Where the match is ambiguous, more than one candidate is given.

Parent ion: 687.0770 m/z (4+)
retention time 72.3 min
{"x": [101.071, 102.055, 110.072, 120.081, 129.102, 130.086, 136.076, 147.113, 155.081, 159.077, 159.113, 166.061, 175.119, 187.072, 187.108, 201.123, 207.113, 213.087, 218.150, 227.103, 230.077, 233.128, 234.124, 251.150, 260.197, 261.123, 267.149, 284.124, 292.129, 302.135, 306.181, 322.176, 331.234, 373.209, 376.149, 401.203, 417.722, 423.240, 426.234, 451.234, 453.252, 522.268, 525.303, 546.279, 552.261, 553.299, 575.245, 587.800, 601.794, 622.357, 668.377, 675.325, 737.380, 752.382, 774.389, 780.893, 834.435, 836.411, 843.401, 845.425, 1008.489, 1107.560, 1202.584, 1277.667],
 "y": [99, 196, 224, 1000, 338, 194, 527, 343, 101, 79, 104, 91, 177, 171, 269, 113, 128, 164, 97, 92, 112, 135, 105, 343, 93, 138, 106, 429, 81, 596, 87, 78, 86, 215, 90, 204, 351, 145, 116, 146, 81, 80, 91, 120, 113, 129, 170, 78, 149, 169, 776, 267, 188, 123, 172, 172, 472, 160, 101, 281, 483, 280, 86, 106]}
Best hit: LHGYKEDPYVFFGENDPDYQAIK (99%)
PTMs: none; Monoisotopic mass: 2744.2758 Da; Share of listed intensity explained: 44%; Bonds covered: 11 of 22; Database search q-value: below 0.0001; Neutral mass: 2744.279 Da; Residues the ladder does not order: L1-H2, G3-D7, P8-Y9, F12-D16, Y19-Q20
Ions assigned:
Imm-Q 101.07
Imm-E 102.06
Imm-H 110.07
Imm-F 120.08
y1-H2O 129.10
y1-NH3 130.09
Imm-Y 136.08
y1 147.11
b2 251.15
y2 260.20
y3 331.23
internal DPY 376.15
y7++ 417.72
internal VFFG 451.23
b9++ 552.26
internal PDYQA 575.25
b10++ 601.79
y5 622.36
b11++ 675.33
y6 737.38
y7 834.44
b7 843.40
b10 1202.58

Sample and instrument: The sample originates from Drosophila melanogaster. The peptides result from digestion with trypsin. The spectra come from Q Exactive, and fragmentation was by HCD.